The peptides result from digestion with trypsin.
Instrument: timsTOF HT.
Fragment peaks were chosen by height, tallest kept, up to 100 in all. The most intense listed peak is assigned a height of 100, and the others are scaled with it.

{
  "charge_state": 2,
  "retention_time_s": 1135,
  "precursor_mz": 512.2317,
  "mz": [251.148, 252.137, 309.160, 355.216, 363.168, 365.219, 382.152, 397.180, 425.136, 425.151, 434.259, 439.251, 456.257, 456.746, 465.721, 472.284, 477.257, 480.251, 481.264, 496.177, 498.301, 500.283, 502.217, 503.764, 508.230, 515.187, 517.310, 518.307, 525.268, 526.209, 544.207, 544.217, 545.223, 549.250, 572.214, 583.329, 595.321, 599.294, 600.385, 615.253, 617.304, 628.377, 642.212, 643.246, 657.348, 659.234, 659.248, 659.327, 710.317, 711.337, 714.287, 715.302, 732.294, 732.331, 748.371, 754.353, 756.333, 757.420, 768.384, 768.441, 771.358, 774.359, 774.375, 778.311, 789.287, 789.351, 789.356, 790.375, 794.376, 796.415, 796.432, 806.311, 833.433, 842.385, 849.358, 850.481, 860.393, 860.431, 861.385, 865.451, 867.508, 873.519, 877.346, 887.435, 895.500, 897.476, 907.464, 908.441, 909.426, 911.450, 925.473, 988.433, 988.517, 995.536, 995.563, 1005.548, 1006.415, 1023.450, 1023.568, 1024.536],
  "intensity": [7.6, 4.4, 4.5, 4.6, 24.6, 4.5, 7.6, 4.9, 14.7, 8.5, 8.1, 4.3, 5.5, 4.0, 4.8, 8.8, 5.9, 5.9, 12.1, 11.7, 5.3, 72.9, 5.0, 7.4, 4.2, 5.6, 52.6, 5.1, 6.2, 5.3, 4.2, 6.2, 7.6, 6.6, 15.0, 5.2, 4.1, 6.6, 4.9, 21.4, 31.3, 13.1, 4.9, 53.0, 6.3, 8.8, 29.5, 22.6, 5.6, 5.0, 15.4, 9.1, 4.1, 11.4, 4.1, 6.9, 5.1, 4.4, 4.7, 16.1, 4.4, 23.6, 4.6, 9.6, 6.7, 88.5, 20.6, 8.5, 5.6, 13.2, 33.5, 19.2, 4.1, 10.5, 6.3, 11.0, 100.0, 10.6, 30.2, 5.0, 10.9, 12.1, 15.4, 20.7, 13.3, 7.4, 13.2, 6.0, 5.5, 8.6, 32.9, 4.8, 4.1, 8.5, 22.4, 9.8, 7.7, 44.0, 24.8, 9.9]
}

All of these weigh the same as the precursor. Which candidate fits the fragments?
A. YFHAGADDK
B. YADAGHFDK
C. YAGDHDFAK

C, i.e. YAGDHDFAK. Counting the matched b and y ions gives 2 for A, 4 for B and 11 for C.

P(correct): 0.99
Identified fragments: 365.219 [y3]; 480.251 [y4]; 617.304 [y5]; 309.160 [y5++]; 732.331 [y6]; 789.351 [y7]; 860.393 [y8]; 544.217 [b5]; 659.248 [b6]; 806.311 [b7]; 877.346 [b8]; 599.294 [y5-H2O]; 715.302 [y6-NH3]; 842.385 [y8-H2O]; 526.209 [b5-H2O]; 849.358 [a8]; 1023.450 [prec]; 515.187 [int. DHDF]